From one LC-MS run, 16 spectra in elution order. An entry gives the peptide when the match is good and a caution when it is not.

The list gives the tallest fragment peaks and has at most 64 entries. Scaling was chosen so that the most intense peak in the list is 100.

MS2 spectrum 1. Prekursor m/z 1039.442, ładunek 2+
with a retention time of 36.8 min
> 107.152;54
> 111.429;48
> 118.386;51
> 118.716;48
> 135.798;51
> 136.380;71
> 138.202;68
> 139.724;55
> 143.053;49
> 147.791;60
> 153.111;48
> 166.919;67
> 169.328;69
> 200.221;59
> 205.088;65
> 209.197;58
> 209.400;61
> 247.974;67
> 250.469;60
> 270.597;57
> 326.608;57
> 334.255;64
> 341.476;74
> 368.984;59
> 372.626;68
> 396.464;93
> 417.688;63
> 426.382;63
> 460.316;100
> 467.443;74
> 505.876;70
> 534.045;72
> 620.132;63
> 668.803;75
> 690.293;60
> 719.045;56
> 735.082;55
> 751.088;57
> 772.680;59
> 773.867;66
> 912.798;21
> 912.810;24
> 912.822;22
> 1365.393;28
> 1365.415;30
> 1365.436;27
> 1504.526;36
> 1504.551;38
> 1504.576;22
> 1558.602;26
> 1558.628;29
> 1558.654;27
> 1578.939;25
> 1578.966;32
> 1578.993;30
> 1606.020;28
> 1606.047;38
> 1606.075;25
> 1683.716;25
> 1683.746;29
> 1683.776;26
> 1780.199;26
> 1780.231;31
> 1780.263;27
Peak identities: none made
Leading candidate: no reliable match
Neutral mass: 2076.869 Da

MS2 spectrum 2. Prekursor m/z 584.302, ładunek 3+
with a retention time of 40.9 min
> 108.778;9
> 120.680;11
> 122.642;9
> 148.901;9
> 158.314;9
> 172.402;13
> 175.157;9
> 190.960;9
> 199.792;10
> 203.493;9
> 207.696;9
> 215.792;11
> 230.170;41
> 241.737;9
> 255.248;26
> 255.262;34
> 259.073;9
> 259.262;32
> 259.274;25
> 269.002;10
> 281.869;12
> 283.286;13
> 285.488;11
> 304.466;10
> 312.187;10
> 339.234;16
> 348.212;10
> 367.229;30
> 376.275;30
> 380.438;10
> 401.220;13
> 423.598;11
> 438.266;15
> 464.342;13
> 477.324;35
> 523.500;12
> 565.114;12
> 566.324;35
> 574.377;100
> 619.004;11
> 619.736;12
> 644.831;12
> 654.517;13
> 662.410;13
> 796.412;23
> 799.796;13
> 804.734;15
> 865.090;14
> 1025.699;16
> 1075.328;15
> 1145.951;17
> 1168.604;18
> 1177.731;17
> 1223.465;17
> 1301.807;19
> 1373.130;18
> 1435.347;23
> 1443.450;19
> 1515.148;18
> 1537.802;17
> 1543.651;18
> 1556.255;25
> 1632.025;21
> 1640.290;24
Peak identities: 376.28 (y(1)), 477.32 (y(2)), 574.38 (y(3)), 367.23 (b(1)), 438.27 (b(2)), 566.32 (b(3)), 796.41 (b(5)), 339.23 (a(1)), 230.17 (cleaved tag)
Leading candidate: (tmt)-HAQTEM(ox)M(ox)SPTK(tmt) - confident, 99%
Mods: a TMT 6/10/11-plex tag on the N-terminus, oxidation on M6, oxidation on M7 and a TMT 6/10/11-plex tag on K11
Neutral mass: 1749.884 Da
Order not fixed by the main ion series: T4-E5, M6-S8

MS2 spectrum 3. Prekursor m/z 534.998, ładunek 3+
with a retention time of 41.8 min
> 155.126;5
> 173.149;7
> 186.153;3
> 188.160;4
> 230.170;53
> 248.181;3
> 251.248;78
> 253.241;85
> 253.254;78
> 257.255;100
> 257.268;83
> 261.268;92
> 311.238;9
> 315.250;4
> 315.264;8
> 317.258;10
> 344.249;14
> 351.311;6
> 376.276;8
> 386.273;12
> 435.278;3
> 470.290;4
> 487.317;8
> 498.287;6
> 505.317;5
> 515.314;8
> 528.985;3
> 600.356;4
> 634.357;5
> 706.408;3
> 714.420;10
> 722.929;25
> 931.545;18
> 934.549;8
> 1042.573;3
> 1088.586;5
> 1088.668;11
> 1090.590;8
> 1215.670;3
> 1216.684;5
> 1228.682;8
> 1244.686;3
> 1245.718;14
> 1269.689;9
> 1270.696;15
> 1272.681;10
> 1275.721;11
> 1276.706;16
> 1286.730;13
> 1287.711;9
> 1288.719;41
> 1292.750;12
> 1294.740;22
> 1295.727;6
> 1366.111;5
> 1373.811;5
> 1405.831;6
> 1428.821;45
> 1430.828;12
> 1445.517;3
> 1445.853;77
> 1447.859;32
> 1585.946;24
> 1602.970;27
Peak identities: 376.28 (y(1)), 505.32 (y(2)), 634.36 (y(3)), 1088.67 (y(5)), 386.27 (b(1)), 515.31 (b(2)), 600.36 (y(6)-H2O²⁺), 498.29 (b(2)-NH3), 487.32 (a(2)), 528.99 (p-H2O³⁺), 1602.97 (p), 230.17 (cleaved tag)
Leading candidate: (tmt)-REPK(tmt)EEK(tmt) - leaning, 70%
Neutral mass: 1601.972 Da

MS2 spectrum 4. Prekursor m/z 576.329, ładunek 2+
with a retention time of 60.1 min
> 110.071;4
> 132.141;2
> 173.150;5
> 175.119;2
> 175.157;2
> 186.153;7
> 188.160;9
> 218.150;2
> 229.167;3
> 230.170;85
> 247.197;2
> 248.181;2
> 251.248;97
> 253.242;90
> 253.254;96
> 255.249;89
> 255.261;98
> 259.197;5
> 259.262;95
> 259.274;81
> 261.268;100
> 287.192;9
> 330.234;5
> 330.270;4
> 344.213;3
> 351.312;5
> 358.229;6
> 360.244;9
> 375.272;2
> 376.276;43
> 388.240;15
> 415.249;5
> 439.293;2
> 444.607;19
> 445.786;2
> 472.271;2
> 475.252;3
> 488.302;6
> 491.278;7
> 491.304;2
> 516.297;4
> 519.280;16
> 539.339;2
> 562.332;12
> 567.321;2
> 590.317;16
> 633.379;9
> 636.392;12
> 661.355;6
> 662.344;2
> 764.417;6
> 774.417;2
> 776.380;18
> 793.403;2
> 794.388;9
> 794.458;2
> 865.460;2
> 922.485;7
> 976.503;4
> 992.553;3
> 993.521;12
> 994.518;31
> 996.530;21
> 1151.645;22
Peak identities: 376.28 (y(1)), 491.30 (y(2)), 633.38 (y(4)), 764.42 (y(5)), 865.46 (y(6)), 287.19 (b(1)), 388.24 (b(2)), 519.28 (b(3)), 590.32 (b(4)), 661.36 (b(5)), 776.38 (b(6)), 259.20 (a(1)), 360.24 (a(2)), 567.32 (p-H2O²⁺), 1151.65 (p), 230.17 (cleaved tag)
Leading candidate: (tmt)-GTMAADK(tmt) - fairly confident, 90%
Mods: a TMT 6/10/11-plex tag on the N-terminus and a TMT 6/10/11-plex tag on K7
Neutral mass: 1150.643 Da
Order not fixed by the main ion series: none

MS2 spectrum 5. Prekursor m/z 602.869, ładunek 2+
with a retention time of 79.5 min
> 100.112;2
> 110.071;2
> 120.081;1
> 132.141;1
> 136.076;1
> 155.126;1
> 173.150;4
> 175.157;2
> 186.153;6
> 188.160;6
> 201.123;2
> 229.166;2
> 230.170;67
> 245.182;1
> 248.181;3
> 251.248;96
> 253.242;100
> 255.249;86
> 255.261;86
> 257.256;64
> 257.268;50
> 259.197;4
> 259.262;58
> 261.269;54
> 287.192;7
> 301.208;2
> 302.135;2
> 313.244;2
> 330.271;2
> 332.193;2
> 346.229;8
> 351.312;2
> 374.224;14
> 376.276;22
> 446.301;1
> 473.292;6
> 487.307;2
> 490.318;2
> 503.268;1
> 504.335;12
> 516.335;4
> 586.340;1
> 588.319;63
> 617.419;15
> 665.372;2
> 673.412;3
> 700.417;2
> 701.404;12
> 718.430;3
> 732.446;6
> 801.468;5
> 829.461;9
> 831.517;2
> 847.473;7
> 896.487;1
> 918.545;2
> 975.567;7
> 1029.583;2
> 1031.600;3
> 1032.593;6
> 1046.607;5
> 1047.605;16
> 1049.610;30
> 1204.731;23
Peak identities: 376.28 (y(1)), 504.34 (y(2)), 617.42 (y(3)), 732.45 (y(4)), 831.52 (y(5)), 918.55 (y(6)), 287.19 (b(1)), 374.22 (b(2)), 473.29 (b(3)), 588.32 (b(4)), 701.40 (b(5)), 829.46 (b(6)), 487.31 (y(2)-NH3), 259.20 (a(1)), 346.23 (a(2)), 673.41 (a(5)), 801.47 (a(6)), 1204.73 (p), 230.17 (cleaved tag)
Leading candidate: (tmt)-GSVDLQK(tmt) - confident, 99%
Mods: a TMT 6/10/11-plex tag on the N-terminus and a TMT 6/10/11-plex tag on K7
Neutral mass: 1203.723 Da
Order not fixed by the main ion series: none

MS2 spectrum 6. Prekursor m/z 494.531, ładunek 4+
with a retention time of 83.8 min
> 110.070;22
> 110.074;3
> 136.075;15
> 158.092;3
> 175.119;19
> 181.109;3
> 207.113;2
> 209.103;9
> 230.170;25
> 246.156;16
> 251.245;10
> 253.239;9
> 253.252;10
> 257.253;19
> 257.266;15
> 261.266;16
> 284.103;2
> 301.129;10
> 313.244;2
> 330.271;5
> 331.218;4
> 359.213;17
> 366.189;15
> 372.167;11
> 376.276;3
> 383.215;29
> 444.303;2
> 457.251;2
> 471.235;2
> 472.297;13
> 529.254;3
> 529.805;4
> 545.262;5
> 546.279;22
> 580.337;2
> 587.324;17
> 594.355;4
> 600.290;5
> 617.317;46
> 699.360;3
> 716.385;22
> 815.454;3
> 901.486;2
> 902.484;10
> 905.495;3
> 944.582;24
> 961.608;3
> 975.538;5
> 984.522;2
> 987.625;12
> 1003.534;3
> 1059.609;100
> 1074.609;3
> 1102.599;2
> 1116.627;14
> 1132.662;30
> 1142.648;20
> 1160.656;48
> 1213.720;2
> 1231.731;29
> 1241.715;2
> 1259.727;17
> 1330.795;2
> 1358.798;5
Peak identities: 175.12 (y(1)), 246.16 (y(2)), 383.22 (y(3)), 546.28 (y(4)), 617.32 (y(5)), 716.39 (y(6)), 815.45 (y(7)), 359.21 (b(1)), 472.30 (b(2)), 587.32 (b(3)), 944.58 (b(4)), 1059.61 (b(5)), 1160.66 (b(6)), 1259.73 (b(7)), 1358.80 (b(8)), 158.09 (y(1)-NH3), 366.19 (y(3)-NH3), 529.25 (y(4)-NH3), 600.29 (y(5)-NH3), 699.36 (y(6)-NH3), 1142.65 (b(6)-H2O), 1241.72 (b(7)-H2O), 331.22 (a(1)), 444.30 (a(2)), 1132.66 (a(6)), 1231.73 (a(7)), 1330.80 (a(8)), 181.11 (int(HA-CO)), 209.10 (int(HA)), 301.13 (int(YH)), 372.17 (int(AYH)), 471.24 (int(VAYH)), 110.07 (imm(H)), 136.08 (imm(Y)), 230.17 (cleaved tag)
Leading candidate: (tmt)-EIDK(tmt)DTVVAYHAR - confident, 99%
Mods: a TMT 6/10/11-plex tag on the N-terminus and a TMT 6/10/11-plex tag on K4
Neutral mass: 1974.095 Da
Order not fixed by the main ion series: none

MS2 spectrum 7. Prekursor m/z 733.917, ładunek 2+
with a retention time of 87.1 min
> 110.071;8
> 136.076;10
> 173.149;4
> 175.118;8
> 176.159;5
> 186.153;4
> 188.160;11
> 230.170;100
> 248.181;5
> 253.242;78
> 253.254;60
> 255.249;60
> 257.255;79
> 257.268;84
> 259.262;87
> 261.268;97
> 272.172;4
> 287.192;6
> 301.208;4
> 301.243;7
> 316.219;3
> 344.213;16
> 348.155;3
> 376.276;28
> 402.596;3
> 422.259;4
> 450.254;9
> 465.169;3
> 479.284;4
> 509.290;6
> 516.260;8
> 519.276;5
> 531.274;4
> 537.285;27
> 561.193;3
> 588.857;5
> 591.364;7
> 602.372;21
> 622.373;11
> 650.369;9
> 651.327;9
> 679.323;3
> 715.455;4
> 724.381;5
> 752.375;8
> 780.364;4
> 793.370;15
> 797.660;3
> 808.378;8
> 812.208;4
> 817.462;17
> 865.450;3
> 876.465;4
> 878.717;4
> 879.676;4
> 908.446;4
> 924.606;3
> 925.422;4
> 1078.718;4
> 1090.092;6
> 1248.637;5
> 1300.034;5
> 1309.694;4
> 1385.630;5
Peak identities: 376.28 (y(1)), 602.37 (y(3)), 715.46 (y(4)), 344.21 (b(1)), 651.33 (b(4)), 752.38 (b(5)), 865.45 (b(6)), 316.22 (a(1)), 479.28 (a(2)), 724.38 (a(5)), 136.08 (imm(Y)), 230.17 (cleaved tag)
Leading candidate: (tmt)-NYGSTIPEK(tmt) - tentative, 50%
Neutral mass: 1465.819 Da

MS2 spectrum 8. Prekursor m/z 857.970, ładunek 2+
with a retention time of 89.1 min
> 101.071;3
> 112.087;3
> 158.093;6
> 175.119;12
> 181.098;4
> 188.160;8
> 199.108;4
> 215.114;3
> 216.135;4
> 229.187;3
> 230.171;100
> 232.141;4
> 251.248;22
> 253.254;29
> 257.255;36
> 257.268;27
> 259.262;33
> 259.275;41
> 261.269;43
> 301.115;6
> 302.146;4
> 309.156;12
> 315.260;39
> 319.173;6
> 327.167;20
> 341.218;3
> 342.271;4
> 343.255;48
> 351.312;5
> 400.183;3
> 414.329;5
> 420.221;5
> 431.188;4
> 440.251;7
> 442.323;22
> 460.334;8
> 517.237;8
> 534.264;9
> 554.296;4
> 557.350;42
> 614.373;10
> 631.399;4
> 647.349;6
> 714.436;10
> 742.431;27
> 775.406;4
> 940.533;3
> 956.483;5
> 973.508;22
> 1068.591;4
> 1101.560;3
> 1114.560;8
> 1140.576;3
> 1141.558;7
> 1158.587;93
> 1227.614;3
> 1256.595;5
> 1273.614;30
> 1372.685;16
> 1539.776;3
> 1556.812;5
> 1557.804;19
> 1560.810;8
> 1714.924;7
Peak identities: none made
Leading candidate: not identified
Neutral mass: 1713.925 Da

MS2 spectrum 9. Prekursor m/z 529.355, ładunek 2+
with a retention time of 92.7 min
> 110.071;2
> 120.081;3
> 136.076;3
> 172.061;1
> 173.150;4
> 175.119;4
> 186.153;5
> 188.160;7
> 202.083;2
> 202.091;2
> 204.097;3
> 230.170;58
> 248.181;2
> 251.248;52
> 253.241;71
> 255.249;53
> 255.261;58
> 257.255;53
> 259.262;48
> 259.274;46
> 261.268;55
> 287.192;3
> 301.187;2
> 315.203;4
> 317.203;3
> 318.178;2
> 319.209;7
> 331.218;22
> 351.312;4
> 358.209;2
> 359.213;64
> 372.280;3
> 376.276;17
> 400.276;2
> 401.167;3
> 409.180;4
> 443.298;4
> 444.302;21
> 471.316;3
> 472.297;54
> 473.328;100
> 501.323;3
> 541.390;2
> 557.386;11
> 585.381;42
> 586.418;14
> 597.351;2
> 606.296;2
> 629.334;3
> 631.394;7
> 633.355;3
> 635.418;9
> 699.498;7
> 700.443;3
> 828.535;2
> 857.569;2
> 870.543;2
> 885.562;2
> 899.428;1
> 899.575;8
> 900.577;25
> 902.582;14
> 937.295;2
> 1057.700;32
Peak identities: none made
Leading candidate: none found
Neutral mass: 1056.695 Da

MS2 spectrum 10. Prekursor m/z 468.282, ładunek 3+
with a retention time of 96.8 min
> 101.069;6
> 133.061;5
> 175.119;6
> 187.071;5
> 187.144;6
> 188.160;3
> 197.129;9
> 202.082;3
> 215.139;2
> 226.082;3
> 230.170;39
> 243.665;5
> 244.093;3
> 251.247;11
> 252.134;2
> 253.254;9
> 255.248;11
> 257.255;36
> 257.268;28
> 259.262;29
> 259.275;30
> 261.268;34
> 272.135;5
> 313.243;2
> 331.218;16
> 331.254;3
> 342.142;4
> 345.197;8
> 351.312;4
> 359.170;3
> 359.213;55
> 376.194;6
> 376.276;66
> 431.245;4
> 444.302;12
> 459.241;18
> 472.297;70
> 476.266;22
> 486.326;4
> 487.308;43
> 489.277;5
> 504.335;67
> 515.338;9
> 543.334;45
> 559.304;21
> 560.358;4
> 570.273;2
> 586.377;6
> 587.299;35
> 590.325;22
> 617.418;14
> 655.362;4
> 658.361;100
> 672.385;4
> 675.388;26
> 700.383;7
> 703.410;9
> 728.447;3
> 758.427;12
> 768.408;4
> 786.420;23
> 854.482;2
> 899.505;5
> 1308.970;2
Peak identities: 376.28 (y(1)), 504.34 (y(2)), 617.42 (y(3)), 359.21 (b(1)), 472.30 (b(2)), 543.33 (b(3)), 658.36 (b(4)), 786.42 (b(5)), 899.51 (b(6)), 486.33 (y(2)-H2O), 487.31 (y(2)-NH3), 728.45 (y(4)-NH3), 768.41 (b(5)-H2O), 331.22 (a(1)), 444.30 (a(2)), 515.34 (a(3)), 758.43 (a(5)), 187.07 (int(AD)), 244.09 (int(DQ)), 101.07 (imm(Q)), 230.17 (cleaved tag)
Leading candidate: (tmt)-ELADQLQK(tmt) - confident, 99%
Mods: a TMT 6/10/11-plex tag on the N-terminus and a TMT 6/10/11-plex tag on K8
Neutral mass: 1401.824 Da
Order not fixed by the main ion series: none

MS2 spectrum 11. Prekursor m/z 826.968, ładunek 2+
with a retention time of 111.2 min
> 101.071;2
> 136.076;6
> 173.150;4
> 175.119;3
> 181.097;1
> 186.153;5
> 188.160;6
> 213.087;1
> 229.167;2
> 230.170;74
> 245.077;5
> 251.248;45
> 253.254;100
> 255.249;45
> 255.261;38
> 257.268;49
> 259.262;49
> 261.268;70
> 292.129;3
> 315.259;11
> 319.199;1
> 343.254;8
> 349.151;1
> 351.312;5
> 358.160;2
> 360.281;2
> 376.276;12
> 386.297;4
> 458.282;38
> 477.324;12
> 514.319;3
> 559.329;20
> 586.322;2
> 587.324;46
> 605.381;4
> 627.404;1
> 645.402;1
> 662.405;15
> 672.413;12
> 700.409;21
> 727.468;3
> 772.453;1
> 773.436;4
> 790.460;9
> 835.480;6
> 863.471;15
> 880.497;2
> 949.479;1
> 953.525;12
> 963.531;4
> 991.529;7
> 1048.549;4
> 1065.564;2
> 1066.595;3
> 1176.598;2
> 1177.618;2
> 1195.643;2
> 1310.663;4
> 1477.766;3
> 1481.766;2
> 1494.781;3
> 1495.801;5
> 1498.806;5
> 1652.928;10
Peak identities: 376.28 (y(1)), 477.32 (y(2)), 605.38 (y(3)), 662.41 (y(4)), 790.46 (y(5)), 953.53 (y(6)), 1195.64 (y(8)), 343.25 (b(1)), 458.28 (b(2)), 587.32 (b(3)), 700.41 (b(4)), 863.47 (b(5)), 991.53 (b(6)), 1048.55 (b(7)), 1176.60 (b(8)), 772.45 (y(5)-H2O), 773.44 (y(5)-NH3), 315.26 (a(1)), 559.33 (a(3)), 672.41 (a(4)), 835.48 (a(5)), 963.53 (a(6)), 1652.93 (p), 349.15 (int(YQG)), 358.16 (int(DEI)), 101.07 (imm(Q)), 136.08 (imm(Y)), 230.17 (cleaved tag)
Leading candidate: (tmt)-LDEIYQGQTK(tmt) - confident, 99%
Mods: a TMT 6/10/11-plex tag on the N-terminus and a TMT 6/10/11-plex tag on K10
Neutral mass: 1651.921 Da
Order not fixed by the main ion series: none

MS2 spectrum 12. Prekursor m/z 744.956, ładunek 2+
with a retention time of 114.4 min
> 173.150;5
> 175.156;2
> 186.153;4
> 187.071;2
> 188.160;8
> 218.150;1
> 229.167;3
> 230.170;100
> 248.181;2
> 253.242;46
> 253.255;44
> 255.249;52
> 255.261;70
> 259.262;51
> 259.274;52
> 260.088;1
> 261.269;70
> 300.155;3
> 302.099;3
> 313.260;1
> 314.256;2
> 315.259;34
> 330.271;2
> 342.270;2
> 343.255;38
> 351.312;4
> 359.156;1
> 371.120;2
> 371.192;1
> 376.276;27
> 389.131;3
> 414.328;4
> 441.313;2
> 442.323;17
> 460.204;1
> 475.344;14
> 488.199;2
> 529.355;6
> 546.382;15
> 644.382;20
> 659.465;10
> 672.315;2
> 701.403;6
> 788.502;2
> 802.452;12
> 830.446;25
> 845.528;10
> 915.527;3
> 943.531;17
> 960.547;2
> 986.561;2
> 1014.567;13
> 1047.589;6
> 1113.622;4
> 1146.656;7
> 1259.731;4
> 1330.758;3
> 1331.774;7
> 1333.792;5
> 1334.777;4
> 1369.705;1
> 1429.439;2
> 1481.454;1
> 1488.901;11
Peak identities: 376.28 (y(1)), 475.34 (y(2)), 546.38 (y(3)), 659.47 (y(4)), 788.50 (y(5)), 845.53 (y(6)), 1047.59 (y(8)), 1146.66 (y(9)), 343.26 (b(1)), 442.32 (b(2)), 529.36 (b(3)), 644.38 (b(4)), 701.40 (b(5)), 830.45 (b(6)), 943.53 (b(7)), 1014.57 (b(8)), 315.26 (a(1)), 414.33 (a(2)), 802.45 (a(6)), 1488.90 (p), 260.09 (int(SDG)), 300.16 (int(GEL)), 302.10 (int(DGE)), 359.16 (int(VSDG)), 371.19 (int(GELA)), 389.13 (int(SDGE)), 230.17 (cleaved tag)
Leading candidate: (tmt)-IVSDGELAVK(tmt) - confident, 99%
Mods: a TMT 6/10/11-plex tag on the N-terminus and a TMT 6/10/11-plex tag on K10
Neutral mass: 1487.897 Da
Order not fixed by the main ion series: none

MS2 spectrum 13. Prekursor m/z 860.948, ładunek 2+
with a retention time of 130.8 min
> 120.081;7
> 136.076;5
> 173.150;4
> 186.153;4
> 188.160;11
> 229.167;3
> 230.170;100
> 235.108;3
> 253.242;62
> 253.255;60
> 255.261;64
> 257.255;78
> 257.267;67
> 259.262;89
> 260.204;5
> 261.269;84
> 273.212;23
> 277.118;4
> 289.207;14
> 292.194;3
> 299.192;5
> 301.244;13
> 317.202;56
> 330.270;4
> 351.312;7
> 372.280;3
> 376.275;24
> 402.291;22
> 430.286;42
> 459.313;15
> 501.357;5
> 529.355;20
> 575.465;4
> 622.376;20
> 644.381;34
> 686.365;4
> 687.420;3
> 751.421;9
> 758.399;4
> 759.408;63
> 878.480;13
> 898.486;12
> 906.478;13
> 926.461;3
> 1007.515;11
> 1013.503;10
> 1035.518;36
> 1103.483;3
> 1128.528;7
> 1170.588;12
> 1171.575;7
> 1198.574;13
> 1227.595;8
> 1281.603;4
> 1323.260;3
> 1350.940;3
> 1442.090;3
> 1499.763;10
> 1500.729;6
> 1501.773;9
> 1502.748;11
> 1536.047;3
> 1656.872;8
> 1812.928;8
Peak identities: 376.28 (y(1)), 317.20 (b(1)), 430.29 (b(2)), 529.36 (b(3)), 644.38 (b(4)), 759.41 (b(5)), 906.48 (b(6)), 1035.52 (b(7)), 1198.57 (b(8)), 459.31 (y(2)-CH4SO), 622.38 (y(3)-CH4SO), 751.42 (y(4)-CH4SO), 898.49 (y(5)-CH4SO), 289.21 (a(1)), 402.29 (a(2)), 501.36 (a(3)), 878.48 (a(6)), 1170.59 (a(8)), 120.08 (imm(F)), 136.08 (imm(Y)), 230.17 (cleaved tag)
Leading candidate: (tmt)-SIVDDFEYM(ox)K(tmt) - confident, 99%
Mods: a TMT 6/10/11-plex tag on the N-terminus, oxidation on M9 and a TMT 6/10/11-plex tag on K10
Neutral mass: 1719.881 Da
Order not fixed by the main ion series: none

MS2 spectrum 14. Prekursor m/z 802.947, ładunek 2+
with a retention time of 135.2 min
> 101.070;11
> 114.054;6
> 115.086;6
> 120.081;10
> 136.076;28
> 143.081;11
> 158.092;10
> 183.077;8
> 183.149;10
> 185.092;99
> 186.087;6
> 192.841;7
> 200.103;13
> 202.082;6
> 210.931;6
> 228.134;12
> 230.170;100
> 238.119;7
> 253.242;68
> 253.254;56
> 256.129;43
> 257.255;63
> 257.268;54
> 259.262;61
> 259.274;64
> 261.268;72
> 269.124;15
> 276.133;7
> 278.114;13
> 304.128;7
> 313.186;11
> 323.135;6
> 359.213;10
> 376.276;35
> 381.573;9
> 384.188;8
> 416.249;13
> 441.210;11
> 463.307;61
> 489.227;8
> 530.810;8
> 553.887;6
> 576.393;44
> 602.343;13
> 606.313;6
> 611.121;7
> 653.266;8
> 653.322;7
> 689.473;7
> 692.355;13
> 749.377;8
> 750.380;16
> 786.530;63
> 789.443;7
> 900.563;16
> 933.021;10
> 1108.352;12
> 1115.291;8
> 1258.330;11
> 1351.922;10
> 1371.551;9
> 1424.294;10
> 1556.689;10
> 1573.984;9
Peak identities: 376.28 (y(1)), 463.31 (y(2)), 576.39 (y(3)), 689.47 (y(4)), 786.53 (y(5)), 900.56 (y(6)), 114.05 (b(1)), 185.09 (b(2)), 256.13 (b(3)), 384.19 (b(4)), 441.21 (b(5)), 602.34 (y(9)-H2O²⁺), 238.12 (b(3)-H2O), 228.13 (a(3)), 101.07 (imm(Q)), 136.08 (imm(Y)), 230.17 (cleaved tag)
Leading candidate: (ac)-AAAQGTYNPLLSK(tmt) - confident, 99%
Mods: acetylation on the N-terminus and a TMT 6/10/11-plex tag on K13
Neutral mass: 1603.879 Da
Order not fixed by the main ion series: T6-Y7

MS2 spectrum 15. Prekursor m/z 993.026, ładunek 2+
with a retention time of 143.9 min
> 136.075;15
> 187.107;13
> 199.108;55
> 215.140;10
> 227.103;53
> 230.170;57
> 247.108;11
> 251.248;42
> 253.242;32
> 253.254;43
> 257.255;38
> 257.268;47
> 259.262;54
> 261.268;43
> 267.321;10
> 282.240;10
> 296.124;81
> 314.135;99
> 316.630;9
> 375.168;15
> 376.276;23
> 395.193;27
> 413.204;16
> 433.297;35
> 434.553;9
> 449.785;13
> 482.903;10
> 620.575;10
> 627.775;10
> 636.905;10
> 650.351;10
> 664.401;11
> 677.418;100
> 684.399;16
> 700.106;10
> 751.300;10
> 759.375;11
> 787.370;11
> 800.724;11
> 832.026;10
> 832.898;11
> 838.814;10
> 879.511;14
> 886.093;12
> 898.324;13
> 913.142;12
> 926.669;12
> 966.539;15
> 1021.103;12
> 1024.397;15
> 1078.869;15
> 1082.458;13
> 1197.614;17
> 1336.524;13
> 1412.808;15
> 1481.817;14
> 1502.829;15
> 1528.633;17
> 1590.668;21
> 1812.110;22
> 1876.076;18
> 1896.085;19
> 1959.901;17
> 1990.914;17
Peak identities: none made
Leading candidate: not identified
Neutral mass: 1984.037 Da

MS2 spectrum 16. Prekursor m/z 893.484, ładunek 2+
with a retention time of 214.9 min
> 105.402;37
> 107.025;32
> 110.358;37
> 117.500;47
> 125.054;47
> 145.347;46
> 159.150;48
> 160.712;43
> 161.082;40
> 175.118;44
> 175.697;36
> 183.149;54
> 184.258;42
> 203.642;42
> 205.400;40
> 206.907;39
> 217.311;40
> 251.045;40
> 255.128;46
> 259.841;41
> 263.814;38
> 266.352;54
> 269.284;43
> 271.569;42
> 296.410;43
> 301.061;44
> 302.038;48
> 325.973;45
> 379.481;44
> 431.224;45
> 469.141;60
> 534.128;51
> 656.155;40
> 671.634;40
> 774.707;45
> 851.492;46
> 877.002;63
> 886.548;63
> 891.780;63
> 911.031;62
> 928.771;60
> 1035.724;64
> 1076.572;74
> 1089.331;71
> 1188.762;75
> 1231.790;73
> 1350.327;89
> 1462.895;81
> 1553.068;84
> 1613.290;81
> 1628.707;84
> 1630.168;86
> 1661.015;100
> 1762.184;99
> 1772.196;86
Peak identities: none made
Leading candidate: no reliable match
Neutral mass: 1784.953 Da

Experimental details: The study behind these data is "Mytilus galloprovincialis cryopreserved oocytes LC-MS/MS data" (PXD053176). The sample was prepared from Mytilus galloprovincialis. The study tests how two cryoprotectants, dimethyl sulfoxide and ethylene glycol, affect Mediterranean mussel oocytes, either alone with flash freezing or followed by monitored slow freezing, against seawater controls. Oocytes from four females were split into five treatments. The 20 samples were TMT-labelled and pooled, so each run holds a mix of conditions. The sample: material: oocytes; multiplexed conditions: seawater control, DMSO 1.5 M, ethylene glycol 1.5 M, each cryoprotectant with flash freezing or monitored slow freezing; fraction: 4. The enzyme used for digestion was trypsin. The instrument used was LTQ Orbitrap Elite.